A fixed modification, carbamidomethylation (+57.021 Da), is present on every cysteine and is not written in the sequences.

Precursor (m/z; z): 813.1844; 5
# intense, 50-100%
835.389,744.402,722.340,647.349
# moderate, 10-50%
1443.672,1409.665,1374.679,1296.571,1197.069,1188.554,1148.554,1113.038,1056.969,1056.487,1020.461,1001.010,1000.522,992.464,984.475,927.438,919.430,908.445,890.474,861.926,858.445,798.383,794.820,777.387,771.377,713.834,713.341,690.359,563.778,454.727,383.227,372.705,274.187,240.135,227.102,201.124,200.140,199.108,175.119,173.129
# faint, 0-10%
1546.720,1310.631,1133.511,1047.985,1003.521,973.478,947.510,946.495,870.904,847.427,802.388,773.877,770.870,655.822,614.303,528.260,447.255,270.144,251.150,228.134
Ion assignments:
y(1) 175.119
y(2) 274.187
y(5) 647.349
y(6) 744.402
y(6)++ 372.705
y(7) 858.445
y(8) 973.478
y(9) 1133.511
y(10) 1296.571
y(11) 1409.665
y(12) 1546.720
y(14)++ 870.904
y(15)++ 927.438
y(17)++ 1056.487
y(18)++ 1113.038
y(19)++ 1148.554
y(20)++ 1197.069
y(20)+++ 798.383
b(7) 771.377
b(8) 908.445
b(8)++ 454.727
b(9)++ 528.260
b(10)++ 563.778
b(11)++ 614.303
b(13) 1443.672
b(13)++ 722.340
b(14)++ 770.870
b(15)++ 835.389
b(17)++ 919.430
y(17)-NH3++ 1047.985
y(20)-NH3++ 1188.554
b(2)-H2O 240.135
b(12)-H2O 1310.631
b(12)-H2O++ 655.822
b(13)-H2O++ 713.341
b(13)-NH3++ 713.834
b(25)-H2O++ 1374.679
int(PE-CO) 199.108
int(PE) 227.102
int(HI) 251.150
Peptide call: KEIDDAVHFATTDPEPALEELGHHIYCDNPPFEVR (very high, 99%)
Modified residues: only the fixed ones | Monoisotopic mass: 4060.8901 Da | Backbone bonds with an ion: 23 of 34 | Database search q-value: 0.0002 | Protein match: Pyruvate dehydrogenase E1 component subunit alpha (PDHA2, A0A8U0SWV0)

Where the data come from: Organism of origin: Mustela nigripes. Experimental condition: material: semen (pooled by diet group); method: C18 nanoLC 60 min, Orbitrap Exploris 480, data-dependent acquisition. enzyme=trypsin.